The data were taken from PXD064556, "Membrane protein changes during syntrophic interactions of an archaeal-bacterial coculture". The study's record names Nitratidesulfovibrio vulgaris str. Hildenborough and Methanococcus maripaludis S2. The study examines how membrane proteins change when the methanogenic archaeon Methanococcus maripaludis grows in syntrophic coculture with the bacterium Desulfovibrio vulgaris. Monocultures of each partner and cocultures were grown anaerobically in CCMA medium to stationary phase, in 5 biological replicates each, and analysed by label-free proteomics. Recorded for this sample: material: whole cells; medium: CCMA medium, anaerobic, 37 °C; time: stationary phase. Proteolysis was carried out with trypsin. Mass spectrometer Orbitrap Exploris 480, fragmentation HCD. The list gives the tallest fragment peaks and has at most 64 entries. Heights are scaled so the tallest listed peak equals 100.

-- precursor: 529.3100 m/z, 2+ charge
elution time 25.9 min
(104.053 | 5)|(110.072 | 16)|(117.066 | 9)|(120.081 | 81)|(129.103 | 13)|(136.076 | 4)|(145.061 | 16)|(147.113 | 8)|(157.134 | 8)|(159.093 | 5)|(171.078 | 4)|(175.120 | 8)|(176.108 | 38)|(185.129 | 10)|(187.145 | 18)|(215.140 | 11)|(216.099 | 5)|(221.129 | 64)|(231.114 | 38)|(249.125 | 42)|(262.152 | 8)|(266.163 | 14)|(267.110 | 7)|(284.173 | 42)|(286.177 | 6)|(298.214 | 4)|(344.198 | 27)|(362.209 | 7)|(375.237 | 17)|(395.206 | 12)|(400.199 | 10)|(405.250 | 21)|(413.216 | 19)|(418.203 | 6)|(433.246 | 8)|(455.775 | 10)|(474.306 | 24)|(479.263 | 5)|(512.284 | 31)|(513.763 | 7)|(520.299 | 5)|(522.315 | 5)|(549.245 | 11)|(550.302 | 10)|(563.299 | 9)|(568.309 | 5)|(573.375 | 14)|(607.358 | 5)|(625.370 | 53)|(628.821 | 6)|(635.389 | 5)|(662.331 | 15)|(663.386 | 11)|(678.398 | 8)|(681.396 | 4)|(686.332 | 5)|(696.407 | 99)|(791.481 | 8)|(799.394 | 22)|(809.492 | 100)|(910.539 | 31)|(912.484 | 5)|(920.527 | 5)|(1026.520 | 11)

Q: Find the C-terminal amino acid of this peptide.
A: The residue is lysine (K).

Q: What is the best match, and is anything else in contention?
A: FTLALVEHK
Assignment confidence: 99%
Also possible: n/a

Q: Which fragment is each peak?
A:
110.072 immonium H
120.081 immonium F
129.103 y1-H2O
147.113 y1
157.134 internal-LA-CO
185.129 internal-LA
187.145 internal-TL-CO
215.140 internal-TL
221.129 a2
231.114 b2-H2O
249.125 b2
266.163 y2-H2O
267.110 internal-EH
284.173 y2
286.177 internal-TLA
298.214 internal-LAL
344.198 b3-H2O
362.209 b3
395.206 y3-H2O
405.250 y7++
413.216 y3
433.246 b4
455.775 y8++
479.263 internal-LVEH
512.284 y4
520.299 prec-H2O++
607.358 y5-H2O
625.370 y5
678.398 y6-H2O
696.407 y6
791.481 y7-H2O
809.492 y7
910.539 y8
Another precursor seems to contribute: SGADMVNIHLMGGER (3+, m/z 529.59): b2 145.061, y1 175.120, b3 216.099, y4 418.203, y5 549.245, y6 662.331, y7 799.394, y9 1026.520